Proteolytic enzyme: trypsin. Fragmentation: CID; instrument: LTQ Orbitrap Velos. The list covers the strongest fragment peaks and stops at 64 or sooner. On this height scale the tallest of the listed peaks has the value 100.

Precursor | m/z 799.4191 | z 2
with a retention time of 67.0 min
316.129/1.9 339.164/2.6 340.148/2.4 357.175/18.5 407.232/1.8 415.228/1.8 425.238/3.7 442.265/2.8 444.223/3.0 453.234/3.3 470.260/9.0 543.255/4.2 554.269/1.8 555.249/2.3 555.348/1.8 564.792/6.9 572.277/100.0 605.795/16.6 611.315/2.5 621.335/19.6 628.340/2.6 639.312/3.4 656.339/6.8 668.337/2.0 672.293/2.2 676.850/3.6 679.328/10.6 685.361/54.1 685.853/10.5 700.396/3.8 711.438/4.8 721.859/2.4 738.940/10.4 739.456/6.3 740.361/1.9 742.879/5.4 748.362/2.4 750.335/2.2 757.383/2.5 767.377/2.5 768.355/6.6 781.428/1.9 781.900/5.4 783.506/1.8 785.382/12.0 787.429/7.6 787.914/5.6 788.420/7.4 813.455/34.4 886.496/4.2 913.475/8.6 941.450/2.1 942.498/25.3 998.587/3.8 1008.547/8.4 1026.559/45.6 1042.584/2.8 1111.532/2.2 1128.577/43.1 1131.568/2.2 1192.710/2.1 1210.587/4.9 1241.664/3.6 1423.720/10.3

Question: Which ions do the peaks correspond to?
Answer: 316.129 (internal WE); 339.164 (b3-H2O); 340.148 (b3-NH3); 357.175 (b3); 407.232 (y7²⁺); 442.265 (a4); 444.223 (internal WEK); 453.234 (b4-NH3); 470.260 (b4); 543.255 (internal NEIW); 554.269 (y5-H2O); 555.249 (y5-NH3); 564.792 (y9²⁺); 572.277 (y5); 621.335 (y10²⁺); 628.340 (a5); 639.312 (b5-NH3); 656.339 (b5); 668.337 (y6-NH3); 676.850 (y11-H2O²⁺); 685.361 (y6); 685.853 (y11²⁺); 742.879 (y12²⁺); 757.383 (a6); 767.377 (b6-H2O); 768.355 (b6-NH3); 785.382 (b6); 813.455 (y7); 913.475 (b7); 942.498 (y8); 1008.547 (b8-H2O); 1026.559 (b8); 1128.577 (y9); 1241.664 (y10); 1423.720 (b12)

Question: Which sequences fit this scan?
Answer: LNEIWEKLPNADR (confident)

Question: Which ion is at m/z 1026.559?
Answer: m/z 1026.559 is identified as b8, representing the first 8 residues (LNEIWEKL), charge 1+.

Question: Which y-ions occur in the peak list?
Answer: y5, y6, y7, y8, y9, y10, y11 and y12.

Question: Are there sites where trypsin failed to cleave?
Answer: After K7; 1 in total.